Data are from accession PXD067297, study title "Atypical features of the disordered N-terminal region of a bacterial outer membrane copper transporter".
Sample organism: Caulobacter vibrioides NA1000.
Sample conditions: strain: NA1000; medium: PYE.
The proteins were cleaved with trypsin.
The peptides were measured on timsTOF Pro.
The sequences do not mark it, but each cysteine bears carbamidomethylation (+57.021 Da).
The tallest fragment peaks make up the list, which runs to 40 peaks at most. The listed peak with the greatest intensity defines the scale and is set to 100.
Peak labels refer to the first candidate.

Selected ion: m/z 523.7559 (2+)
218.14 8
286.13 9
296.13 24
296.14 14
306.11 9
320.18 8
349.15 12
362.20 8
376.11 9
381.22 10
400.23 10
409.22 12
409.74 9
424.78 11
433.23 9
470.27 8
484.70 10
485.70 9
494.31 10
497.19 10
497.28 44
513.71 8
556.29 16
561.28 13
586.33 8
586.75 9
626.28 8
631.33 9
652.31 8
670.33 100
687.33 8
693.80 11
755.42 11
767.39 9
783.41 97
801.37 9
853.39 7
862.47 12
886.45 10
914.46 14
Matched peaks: b3 +ASH 296.13, b4 +L 409.22, b5 +F 556.29, b6 +N 670.33, b7 +L 783.41, b8 +M 914.46, b6-H2O 652.31, a4 381.22, a7 755.42, a8 886.45
Putative peptide: ASHLFNLMN
Confidence: confident
Modified residues: none
Backbone bonds with an ion: 6 of 8
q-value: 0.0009
Precursor neutral mass: 1045.497 Da
Specificity: one end was not made by the enzyme